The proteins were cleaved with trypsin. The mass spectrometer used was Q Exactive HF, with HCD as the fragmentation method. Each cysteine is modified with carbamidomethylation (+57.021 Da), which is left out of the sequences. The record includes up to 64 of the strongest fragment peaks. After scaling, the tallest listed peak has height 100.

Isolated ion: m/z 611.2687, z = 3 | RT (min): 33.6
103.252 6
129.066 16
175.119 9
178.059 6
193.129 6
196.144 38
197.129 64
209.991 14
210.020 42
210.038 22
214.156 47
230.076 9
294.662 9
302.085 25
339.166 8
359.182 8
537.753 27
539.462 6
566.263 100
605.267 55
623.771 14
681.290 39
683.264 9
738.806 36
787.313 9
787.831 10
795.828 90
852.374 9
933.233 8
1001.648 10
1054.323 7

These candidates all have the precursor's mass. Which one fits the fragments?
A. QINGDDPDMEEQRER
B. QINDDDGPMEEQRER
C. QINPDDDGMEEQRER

Best fit: B
The b and y ions that match come to 6 for A, 10 for B and 6 for C.

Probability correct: 99%
Explained peaks: y1 (175.119), a2 (214.156), int ND (230.076), y4^2 (294.662), b3-17 (339.166), y5^2 (359.182), y8^2 (537.753), y9^2 (566.263), prec-18^3 (605.267), y10^2 (623.771), y11^2 (681.290), b6-18 (683.264), y12^2 (738.806), y13-17^2 (787.313), y13^2 (795.828), y14^2 (852.374)